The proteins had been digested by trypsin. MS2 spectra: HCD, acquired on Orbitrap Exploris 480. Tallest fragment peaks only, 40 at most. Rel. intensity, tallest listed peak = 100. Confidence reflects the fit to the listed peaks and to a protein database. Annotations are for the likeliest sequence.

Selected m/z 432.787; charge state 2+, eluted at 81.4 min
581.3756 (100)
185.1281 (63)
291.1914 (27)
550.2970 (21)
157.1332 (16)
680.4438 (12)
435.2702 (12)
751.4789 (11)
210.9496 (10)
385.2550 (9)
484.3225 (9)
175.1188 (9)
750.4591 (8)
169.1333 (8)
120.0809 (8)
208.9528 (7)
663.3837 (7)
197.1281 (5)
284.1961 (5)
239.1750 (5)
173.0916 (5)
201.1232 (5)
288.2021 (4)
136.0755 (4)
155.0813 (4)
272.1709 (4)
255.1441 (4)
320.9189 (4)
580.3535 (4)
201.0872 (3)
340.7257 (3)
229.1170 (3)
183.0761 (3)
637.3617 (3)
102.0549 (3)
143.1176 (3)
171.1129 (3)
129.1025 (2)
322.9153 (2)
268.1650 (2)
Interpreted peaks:
175.12 y1
272.17 y2
385.26 y3
484.32 y4
581.38 y5
291.19 y5++
680.44 y6
340.73 y6++
751.48 y7
185.13 b2
284.20 b3
255.14 y2-NH3
157.13 a2
143.12 internal AV-CO
169.13 internal VP-CO
171.11 internal AV
197.13 internal VP
268.17 internal AVP
First choice: IAVPVLPR
Chance of being right: 0.99
Monoisotopic mass: 863.5593 Da | Matched intensity: 70% | Bonds covered: 7 of 7 | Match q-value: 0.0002 | Precursor neutral mass: 863.559 Da | Order not fixed by the main ion series: none